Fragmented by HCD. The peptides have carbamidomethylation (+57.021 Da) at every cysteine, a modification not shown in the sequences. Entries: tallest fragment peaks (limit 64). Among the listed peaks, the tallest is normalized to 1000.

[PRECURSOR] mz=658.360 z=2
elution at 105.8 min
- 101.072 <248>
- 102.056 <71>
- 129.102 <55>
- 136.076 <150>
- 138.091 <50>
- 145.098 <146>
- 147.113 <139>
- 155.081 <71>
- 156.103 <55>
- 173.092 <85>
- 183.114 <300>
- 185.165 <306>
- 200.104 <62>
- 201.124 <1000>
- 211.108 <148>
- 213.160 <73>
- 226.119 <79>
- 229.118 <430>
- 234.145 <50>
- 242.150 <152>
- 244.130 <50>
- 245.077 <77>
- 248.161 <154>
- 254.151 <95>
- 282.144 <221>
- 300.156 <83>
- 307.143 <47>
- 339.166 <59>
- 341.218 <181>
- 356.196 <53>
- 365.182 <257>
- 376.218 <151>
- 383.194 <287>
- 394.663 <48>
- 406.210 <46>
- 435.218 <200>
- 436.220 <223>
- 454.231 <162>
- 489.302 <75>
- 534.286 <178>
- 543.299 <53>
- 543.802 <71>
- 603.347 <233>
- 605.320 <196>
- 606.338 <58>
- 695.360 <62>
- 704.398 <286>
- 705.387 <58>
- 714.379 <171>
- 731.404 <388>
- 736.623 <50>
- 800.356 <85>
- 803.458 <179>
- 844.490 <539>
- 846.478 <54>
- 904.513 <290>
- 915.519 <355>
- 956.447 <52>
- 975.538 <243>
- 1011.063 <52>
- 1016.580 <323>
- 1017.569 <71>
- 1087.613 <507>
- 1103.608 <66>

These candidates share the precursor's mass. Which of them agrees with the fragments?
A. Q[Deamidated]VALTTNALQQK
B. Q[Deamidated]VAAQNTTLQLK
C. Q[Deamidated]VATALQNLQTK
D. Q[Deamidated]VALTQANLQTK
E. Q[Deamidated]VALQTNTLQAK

C
Matched fragment ions of the b and y series: 5 for A, 5 for B, 12 for C, 9 for D and 5 for E.

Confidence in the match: probable, 90%
Peak identities:
mz,ion
201.124,a2
844.490,y7
1087.613,y10
229.118,b2
731.404,y6
915.519,y8
1016.580,y9
383.194,b4-H2O
101.072,immonium Q
603.347,y5
282.144,b3-H2O
714.379,y6-NH3
454.231,b5-H2O
248.161,y2
242.150,int. LQ
376.218,y3
211.108,b2-H2O
145.098,int. AT-CO
147.113,y1
173.092,int. AT
300.156,b3
226.119,int. ATA-H2O
489.302,y4
155.081,int. AT-H2O
102.056,a1
129.102,y1-H2O
356.196,int. LQN
244.130,int. ATA